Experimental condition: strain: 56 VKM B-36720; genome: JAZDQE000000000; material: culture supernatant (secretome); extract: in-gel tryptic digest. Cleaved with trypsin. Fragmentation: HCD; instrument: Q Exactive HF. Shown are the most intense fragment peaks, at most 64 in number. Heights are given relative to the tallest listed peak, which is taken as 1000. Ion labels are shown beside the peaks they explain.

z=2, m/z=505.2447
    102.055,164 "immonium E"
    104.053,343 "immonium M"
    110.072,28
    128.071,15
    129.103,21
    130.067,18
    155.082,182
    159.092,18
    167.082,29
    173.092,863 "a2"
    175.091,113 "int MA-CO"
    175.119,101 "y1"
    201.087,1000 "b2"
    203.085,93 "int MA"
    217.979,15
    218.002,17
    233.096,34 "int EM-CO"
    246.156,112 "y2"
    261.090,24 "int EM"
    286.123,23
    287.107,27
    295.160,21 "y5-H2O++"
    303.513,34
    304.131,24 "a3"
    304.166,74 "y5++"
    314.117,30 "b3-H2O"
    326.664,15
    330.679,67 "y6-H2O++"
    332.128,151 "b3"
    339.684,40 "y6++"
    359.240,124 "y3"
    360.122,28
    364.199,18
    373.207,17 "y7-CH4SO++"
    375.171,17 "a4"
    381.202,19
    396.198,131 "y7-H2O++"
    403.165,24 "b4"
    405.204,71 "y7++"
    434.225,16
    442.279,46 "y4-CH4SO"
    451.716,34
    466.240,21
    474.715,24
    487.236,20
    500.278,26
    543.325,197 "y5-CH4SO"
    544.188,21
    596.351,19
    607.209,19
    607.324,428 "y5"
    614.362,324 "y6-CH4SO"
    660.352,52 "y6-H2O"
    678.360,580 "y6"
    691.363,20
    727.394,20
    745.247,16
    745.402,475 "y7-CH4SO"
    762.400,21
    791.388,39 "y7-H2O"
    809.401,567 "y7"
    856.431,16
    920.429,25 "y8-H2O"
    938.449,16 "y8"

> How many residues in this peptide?
A total of 9 residues.

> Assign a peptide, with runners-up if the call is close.
AEMATM[Oxidation]IAR
Match probability: 98%
Not ruled out: none

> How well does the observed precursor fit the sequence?
Theory gives m/z 505.2439; the error is then +1.6 ppm.